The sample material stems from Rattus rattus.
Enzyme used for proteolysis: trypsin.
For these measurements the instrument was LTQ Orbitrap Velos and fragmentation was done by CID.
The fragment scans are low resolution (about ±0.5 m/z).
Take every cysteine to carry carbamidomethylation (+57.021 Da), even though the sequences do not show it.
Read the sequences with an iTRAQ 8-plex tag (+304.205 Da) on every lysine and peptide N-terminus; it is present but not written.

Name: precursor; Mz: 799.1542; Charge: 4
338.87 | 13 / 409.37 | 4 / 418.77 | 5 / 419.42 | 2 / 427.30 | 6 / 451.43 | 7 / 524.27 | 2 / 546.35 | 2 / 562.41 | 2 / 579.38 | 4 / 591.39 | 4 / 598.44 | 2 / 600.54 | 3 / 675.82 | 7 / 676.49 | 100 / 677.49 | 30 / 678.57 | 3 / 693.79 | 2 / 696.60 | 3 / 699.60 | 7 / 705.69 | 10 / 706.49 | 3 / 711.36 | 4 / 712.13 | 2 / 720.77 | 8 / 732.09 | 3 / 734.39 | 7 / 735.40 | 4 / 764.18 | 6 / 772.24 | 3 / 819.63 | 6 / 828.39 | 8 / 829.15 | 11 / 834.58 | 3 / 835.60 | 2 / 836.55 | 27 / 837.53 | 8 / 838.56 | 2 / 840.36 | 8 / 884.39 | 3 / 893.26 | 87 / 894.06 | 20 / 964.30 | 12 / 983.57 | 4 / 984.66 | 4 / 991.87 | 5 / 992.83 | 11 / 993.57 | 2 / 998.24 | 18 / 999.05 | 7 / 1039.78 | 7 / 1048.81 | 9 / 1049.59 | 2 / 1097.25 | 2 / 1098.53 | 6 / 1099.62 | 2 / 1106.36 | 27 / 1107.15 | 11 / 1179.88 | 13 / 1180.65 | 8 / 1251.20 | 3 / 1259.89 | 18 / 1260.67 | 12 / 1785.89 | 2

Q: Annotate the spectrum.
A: 338.87: y3++; 418.77: y4++; 451.43: y1; 579.38: y2; 600.54: y7++; 676.49: y3; 677.49: y3 iso1; 705.69: y9++; 764.18: b11++; 828.39: b12++; 834.58: y11++; 836.55: y4; 837.53: y4 iso1; 893.26: b13++; 983.57: y5; 998.24: b15++; 1039.78: b16-H2O++; 1048.81: b16++; 1098.53: y6; 1099.62: y6 iso1; 1106.36: b17++; 1179.88: b18++; 1259.89: b19++

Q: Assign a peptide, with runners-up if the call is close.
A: VSVFHLSDSYSEEPLTDFCPQK
Assignment confidence: 0.99
Other contenders: none in contention

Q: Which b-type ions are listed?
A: b11, b12, b13, b15, b16, b17, b18 and b19.

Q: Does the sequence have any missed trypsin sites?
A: Missed cleavages: none.

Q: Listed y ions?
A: y1, y2, y3, y4, y5, y6, y7, y9 and y11.

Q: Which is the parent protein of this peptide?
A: Protein RRP5 homolog (Pdcd11, D3ZNI3, Rattus norvegicus), residues 1264 to 1285.